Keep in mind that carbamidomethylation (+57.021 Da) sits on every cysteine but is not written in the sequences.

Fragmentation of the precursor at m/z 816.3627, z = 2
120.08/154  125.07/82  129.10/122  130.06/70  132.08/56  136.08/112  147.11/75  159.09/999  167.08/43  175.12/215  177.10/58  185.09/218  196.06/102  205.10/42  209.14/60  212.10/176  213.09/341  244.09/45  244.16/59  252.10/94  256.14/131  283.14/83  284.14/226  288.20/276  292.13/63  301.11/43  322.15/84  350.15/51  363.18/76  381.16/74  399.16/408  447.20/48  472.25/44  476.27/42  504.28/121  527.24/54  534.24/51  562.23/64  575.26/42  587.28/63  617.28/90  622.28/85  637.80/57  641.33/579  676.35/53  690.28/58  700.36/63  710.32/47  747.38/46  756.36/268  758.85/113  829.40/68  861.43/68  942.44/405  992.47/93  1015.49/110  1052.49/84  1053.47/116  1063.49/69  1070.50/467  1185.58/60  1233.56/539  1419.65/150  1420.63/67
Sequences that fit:
- DPWYQWDHSELR 99%
Precursor error: -3.4 ppm
Intensity explained: 73%
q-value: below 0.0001
Precursor neutral mass: 1630.711 Da
Order not fixed by the main ion series: S9-E10
Assignments:
136.08  imm(Y)
159.09  imm(W)
175.12  y1
185.09  a2
213.09  b2
256.14  int. PW-28
284.14  int. PW
288.20  y2
292.13  int. YQ
322.15  int. WY-28
350.15  int. WY
381.16  b3-18
399.16  b3
447.20  int. PWY
504.28  y4
527.24  y8-17^2+
534.24  a4
562.23  b4
575.26  int. PWYQ
617.28  y9^2+
641.33  y5
690.28  b5
710.32  y10^2+
756.36  y6
758.85  y11^2+
942.44  y7
1052.49  y8-18
1053.47  y8-17
1070.50  y8
1233.56  y9
1419.65  y10
Looks chimeric with: QDLPNAMNAAEITDK, 2+, precursor 815.89. Ions: y1 147.11, b2 244.09, y3 363.18, y4 476.27, y6 676.35, y7 747.38, y8 861.43, y9 992.47

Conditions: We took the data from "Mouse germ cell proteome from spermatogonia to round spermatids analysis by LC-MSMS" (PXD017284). organism=Mus musculus. Digestion of the proteins employed trypsin. Precursors were fragmented using HCD; instrument: Q Exactive HF.